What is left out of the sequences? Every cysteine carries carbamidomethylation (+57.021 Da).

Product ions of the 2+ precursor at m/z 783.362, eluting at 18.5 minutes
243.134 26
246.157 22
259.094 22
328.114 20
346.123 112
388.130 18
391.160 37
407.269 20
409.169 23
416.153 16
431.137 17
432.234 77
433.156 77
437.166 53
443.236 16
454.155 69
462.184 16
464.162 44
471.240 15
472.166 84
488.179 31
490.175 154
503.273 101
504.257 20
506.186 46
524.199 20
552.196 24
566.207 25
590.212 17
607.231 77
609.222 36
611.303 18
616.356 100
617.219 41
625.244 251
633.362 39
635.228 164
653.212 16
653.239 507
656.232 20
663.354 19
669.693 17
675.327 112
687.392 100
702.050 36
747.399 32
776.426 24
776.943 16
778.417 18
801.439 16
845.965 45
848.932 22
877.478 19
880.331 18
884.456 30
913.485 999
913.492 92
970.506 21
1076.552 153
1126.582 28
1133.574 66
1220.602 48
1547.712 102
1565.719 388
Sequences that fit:
- SEESGYPEALAWAR 99%
Modified residues: none | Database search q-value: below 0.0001 | From protein: Sel1 domain protein repeat-containing protein (Amuc_2163, B2UPU2) | Location: 523-536
Assignments:
- 246.157: y2
- 259.094: int(EE)
- 328.114: b3-H2O
- 346.123: b3
- 432.234: y3
- 433.156: b4
- 437.166: int(ESGY)
- 462.184: a5
- 472.166: b5-H2O
- 490.175: b5
- 503.273: y4
- 616.356: y5
- 625.244: a6
- 635.228: b6-H2O
- 653.239: b6
- 675.327: y12²⁺
- 687.392: y6
- 913.492: y8
- 1076.552: y9
- 1133.574: y10
- 1220.602: y11
- 1565.719: precursor
Apparently also in the isolation window: ELVEQGHTLLVIEHNPEFIK/3 at m/z 782.42, with b2 243.134, b4 471.240, y5 633.362, y6 747.399, y7 884.456, y9 1126.582

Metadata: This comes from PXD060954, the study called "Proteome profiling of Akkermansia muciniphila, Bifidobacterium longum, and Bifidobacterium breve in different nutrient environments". This sample is of Akkermansia muciniphila ATCC BAA-835 origin. Conditions of this sample: strain: ATCC BAA-835; treatment: monoculture; medium: BHI base medium; material: cell pellet; time: 24 h. Digested with trypsin. For these measurements the instrument was timsTOF Pro.